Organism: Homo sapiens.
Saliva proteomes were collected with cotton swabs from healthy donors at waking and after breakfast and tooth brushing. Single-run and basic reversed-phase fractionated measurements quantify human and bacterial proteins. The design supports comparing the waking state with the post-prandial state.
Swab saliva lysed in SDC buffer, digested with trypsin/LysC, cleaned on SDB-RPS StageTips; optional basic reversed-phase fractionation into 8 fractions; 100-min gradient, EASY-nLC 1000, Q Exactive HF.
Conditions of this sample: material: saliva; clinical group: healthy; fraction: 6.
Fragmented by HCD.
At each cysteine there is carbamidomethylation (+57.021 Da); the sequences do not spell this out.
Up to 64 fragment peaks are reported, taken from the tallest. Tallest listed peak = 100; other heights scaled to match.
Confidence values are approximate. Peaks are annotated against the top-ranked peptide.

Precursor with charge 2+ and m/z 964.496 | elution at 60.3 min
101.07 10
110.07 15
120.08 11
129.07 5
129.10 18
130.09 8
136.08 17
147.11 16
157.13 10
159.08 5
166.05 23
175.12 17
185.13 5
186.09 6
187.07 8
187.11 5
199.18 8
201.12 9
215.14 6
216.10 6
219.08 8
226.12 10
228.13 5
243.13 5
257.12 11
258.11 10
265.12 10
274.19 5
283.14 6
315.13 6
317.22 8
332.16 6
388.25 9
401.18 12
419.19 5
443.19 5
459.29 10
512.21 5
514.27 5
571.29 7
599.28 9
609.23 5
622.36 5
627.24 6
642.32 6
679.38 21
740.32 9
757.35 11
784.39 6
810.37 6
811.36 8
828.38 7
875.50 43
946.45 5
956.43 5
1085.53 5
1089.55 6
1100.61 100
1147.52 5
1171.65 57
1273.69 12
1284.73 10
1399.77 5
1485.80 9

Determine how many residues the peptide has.
20 residues.

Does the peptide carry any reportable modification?
No, there is none to report.

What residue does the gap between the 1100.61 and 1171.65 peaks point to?
That is a gap of 71.04, so it matches alanine (A) (residue mass 71.04).

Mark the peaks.
y1 +K at 147.11; y3 +GL at 317.22; y4 +A at 388.25; y5 +A at 459.29; y6 +Y at 622.36; y7 +G at 679.38; y9 +PV at 875.50; y11 +PQ at 1100.61; y12 +A at 1171.65; y13 +I at 1284.73; y15 +SN at 1485.80; b2 +GE at 187.07; b3 +A at 258.11; b4 +G at 315.13; b5 +Q at 443.19; b8 +SNI at 757.35; b9 +A at 828.38; y1-H2O at 129.10; y1-NH3 at 130.09; b6-H2O at 512.21; b7-NH3 at 627.24; b8-NH3 at 740.32; b9-H2O at 810.37; b9-NH3 at 811.36; a2 at 159.08; internal-AG at 129.07; internal-IA-CO at 157.13; internal-IA at 185.13; internal-GQ at 186.09; internal-QS at 216.10; internal-PQ at 226.12; internal-NI at 228.13; internal-AGQ at 257.12; internal-PQPVGY at 642.32; immonium Q at 101.07; immonium Y at 136.08

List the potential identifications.
GEAGQSNIAPQPVGYAAGLK
Probability: 99%

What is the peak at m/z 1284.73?
The peak at m/z 1284.73 is the ion y13, which here means the last 13 residues (IAPQPVGYAAGLK), charge 1+.

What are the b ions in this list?
b2, b3, b4, b5, b8 and b9.